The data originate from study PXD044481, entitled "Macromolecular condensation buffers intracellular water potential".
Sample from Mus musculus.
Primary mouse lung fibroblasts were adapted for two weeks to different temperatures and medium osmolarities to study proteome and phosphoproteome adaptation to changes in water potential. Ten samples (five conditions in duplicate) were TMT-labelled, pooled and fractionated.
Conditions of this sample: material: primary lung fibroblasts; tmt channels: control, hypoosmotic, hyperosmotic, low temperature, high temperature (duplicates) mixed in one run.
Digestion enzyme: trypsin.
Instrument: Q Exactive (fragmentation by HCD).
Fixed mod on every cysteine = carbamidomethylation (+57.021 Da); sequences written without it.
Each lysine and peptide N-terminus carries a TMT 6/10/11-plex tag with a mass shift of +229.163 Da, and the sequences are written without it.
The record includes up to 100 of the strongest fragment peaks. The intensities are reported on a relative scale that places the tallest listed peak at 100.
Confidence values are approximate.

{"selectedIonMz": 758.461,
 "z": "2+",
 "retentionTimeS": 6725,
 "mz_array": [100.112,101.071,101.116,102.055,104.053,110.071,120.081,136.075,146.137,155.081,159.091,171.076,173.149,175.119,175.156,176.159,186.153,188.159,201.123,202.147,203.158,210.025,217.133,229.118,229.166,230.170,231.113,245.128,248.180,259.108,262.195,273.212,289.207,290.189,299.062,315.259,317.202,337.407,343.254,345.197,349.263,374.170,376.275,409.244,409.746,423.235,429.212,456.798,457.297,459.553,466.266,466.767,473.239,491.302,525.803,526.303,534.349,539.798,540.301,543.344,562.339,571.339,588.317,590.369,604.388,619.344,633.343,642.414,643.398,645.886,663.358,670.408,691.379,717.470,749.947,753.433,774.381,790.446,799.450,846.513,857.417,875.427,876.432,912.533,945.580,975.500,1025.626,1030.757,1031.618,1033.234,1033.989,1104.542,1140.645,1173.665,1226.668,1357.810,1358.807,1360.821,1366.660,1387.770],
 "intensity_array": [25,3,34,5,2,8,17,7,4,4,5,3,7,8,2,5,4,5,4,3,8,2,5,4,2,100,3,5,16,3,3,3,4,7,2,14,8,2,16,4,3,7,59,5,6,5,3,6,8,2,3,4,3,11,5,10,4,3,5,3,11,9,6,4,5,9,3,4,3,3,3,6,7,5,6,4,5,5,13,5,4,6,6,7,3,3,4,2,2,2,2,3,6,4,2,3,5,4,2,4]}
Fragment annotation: 376.275 (y1 +K); 491.302 (y2 +D); 604.388 (y3 +L); 717.470 (y4 +L); 846.513 (y5 +E); 945.580 (y6 +V); 1173.665 (y8 +NN); 343.254 (b1 +I); 457.297 (b2 +N); 571.339 (b3 +N); 670.408 (b4 +V); 799.450 (b5 +E); 912.533 (b6 +L); 1025.626 (b7 +L); 1140.645 (b8 +D); 315.259 (a1); 543.344 (a3); 642.414 (a4); 749.947 (parent-NH3++); 102.055 (Imm-E); 230.170 (whole tag)
Call: INNVELLDK
Conf.: 99%
PTMs: only the fixed ones
Molecular formula: C62[13C]8H120N14[15N]2O20
Calculated monoisotopic mass: 1514.9074 Da
Explained intensity: 41%
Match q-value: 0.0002
Order not fixed by the main ion series: none